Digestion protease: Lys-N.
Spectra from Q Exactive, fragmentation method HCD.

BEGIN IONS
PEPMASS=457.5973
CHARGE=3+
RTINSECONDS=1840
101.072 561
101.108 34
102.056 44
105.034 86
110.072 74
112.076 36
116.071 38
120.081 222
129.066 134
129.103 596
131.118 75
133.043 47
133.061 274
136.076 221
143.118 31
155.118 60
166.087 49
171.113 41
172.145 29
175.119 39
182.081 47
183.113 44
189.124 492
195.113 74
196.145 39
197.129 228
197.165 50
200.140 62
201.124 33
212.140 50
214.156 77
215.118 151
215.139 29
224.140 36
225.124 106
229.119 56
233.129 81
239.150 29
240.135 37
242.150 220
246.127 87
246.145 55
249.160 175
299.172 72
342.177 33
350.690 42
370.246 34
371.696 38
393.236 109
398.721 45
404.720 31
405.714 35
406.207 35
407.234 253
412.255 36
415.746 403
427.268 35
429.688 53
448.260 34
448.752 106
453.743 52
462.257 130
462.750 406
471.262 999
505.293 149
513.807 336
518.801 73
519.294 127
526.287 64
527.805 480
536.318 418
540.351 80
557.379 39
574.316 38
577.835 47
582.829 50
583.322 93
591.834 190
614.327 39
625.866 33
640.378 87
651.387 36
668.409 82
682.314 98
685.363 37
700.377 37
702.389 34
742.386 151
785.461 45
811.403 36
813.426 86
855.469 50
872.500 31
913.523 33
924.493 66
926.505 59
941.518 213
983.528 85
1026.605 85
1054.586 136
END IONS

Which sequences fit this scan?
KASQRELQLQLG, confident

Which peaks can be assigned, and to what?
189.124: y2 | 200.140: b2 | 700.377: b6 | 350.690: b6++ | 407.234: b7++ | 941.518: b8 | 471.262: b8++ | 527.805: b9++ | 591.834: b10++ | 171.113: y2-H2O | 299.172: y3-H2O | 412.255: y4-H2O | 183.113: b2-NH3 | 342.177: b6-NH3++ | 398.721: b7-NH3++ | 924.493: b8-NH3 | 462.257: b8-H2O++ | 462.750: b8-NH3++ | 518.801: b9-H2O++ | 519.294: b9-NH3++ | 582.829: b10-H2O++ | 583.322: b10-NH3++ | 101.108: a1 | 172.145: a2 | 913.523: a8 | 101.072: Imm-Q | 102.056: Imm-E

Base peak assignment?
The signal at m/z 471.262 is annotated b8++: the first 8 residues (KASQRELQ), charge 2+.

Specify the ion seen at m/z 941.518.
The peak at m/z 941.518 belongs to b8, i.e. the first 8 residues (KASQRELQ), charge 1+.

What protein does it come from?
60S ribosomal protein L7a (BOX15_Mlig021648g1, A0A267FBS2), residues 259 to 270; number of other genes with the same peptide: 2.

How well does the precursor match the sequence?
Theory gives m/z 457.5965; the error is then +1.7 ppm.